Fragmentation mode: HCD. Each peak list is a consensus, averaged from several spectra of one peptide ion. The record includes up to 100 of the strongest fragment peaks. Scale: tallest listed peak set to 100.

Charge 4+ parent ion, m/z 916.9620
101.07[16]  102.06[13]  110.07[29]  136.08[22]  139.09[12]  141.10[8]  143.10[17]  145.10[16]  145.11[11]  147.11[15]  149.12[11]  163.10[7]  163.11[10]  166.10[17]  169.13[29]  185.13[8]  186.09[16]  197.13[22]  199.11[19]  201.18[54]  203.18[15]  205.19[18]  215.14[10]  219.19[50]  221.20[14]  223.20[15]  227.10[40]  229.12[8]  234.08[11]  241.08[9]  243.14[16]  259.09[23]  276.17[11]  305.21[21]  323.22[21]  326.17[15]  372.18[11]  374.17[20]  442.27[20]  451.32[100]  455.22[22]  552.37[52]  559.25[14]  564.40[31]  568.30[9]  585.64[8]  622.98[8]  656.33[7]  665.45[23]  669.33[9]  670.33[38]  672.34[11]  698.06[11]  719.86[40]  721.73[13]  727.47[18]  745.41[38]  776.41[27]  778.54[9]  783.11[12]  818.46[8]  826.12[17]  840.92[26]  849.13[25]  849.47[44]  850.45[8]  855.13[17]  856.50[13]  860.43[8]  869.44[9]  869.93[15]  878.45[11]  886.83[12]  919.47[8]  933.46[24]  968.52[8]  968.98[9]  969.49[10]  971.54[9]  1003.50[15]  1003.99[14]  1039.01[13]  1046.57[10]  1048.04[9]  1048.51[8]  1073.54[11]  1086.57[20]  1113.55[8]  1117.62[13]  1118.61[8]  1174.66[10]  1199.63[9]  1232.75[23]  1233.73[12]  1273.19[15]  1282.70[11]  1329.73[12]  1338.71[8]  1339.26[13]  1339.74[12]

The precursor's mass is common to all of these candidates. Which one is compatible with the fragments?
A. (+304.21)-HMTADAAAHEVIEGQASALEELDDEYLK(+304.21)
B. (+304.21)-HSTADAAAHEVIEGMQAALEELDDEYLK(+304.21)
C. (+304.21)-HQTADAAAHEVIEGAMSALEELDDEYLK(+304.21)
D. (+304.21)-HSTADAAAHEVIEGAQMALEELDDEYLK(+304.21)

A, that is, (+304.21)-HMTADAAAHEVIEGQASALEELDDEYLK(+304.21).

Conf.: firm
Fragment assignments: imm. Q (101.07) | imm. E (102.06) | imm. H (110.07) | imm. Y (136.08) | tag ion (305.21) | internal-LEE (372.18) | b1 (442.27) | y1 (451.32) | y2 (564.40) | b10²⁺ (670.33) | b11²⁺ (719.86) | y3 (727.47) | b4 (745.41) | b12²⁺ (776.41) | b13²⁺ (840.92) | y4 (856.50) | b5 (860.43) | b14²⁺ (869.44) | b14²⁺+i (869.93) | b15²⁺ (933.46) | b16²⁺ (968.98) | b16²⁺+i (969.49) | y5 (971.54) | b17-H2O²⁺ (1003.50) | b17-NH3²⁺ (1003.99) | b18-H2O²⁺ (1039.01) | b18²⁺ (1048.04) | y16-H2O²⁺ (1048.51) | b8 (1073.54) | y6 (1086.57) | y7 (1199.63)